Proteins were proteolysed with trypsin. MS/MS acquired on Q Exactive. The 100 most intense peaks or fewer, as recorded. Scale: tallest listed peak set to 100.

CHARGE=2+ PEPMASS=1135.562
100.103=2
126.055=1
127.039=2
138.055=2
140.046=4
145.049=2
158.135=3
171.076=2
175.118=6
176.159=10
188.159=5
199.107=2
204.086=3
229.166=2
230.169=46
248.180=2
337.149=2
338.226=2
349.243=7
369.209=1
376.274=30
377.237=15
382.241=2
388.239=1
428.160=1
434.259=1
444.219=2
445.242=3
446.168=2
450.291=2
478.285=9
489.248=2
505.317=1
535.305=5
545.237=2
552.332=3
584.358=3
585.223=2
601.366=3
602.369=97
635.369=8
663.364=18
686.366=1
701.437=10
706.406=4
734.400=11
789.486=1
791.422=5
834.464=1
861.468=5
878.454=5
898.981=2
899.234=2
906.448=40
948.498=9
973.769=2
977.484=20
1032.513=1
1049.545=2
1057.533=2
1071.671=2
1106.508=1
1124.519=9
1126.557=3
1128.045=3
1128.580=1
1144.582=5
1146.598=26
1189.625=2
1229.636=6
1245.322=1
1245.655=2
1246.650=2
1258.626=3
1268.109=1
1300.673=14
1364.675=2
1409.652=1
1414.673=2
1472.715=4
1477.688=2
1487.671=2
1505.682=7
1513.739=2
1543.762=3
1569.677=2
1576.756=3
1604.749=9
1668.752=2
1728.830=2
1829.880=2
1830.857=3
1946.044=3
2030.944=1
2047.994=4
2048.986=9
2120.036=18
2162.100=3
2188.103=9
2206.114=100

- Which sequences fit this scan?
  [TMT6plex]-FTGQAGN[Deamidated]AM[Oxidation]PTSC[Carbamidomethyl]VPEK[TMT6plex] (high)

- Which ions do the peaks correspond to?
  internal PT at 199.107; intact tag at 230.169; a1 at 349.243; y1 at 376.274; b1 at 377.237; internal PTSC[Carbamidomethyl] at 446.168; a2 at 450.291; b2 at 478.285; y2 at 505.317; b3 at 535.305; internal PTSC[Carbamidomethyl]V at 545.237; y3-18 at 584.358; y3 at 602.369; a4 at 635.369; b4 at 663.364; y4 at 701.437; a5 at 706.406; b5 at 734.400; b6 at 791.422; y5 at 861.468; a7 at 878.454; b7 at 906.448; y6 at 948.498; b8 at 977.484; y7-17 at 1032.513; y7 at 1049.545; b9-18 at 1106.508; b9 at 1124.519; prec-18^2 at 1126.557; y8-18 at 1128.580; y8 at 1146.598; y9-64 at 1229.636; b11-64 at 1258.626; y10-64 at 1300.673; y10 at 1364.675; b12 at 1409.652; y12-64 at 1472.715; b13-64 at 1505.682; y13-64 at 1543.762; b13 at 1569.677; b14-64 at 1604.749; b14 at 1668.752; y15-64 at 1728.830; y16-64 at 1829.880; b16-64 at 1830.857

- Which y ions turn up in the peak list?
  y1, y2, y3, y4, y5, y6, y7, y8 and y10.

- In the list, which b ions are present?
  b1, b2, b3, b4, b5, b6, b7, b8, b9, b12, b13 and b14.

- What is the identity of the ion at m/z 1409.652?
  Peak at m/z 1409.652, assigned b12: the first 12 residues (FTGQAGNAMPTS), charge 1+.

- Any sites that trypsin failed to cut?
  Count: 0.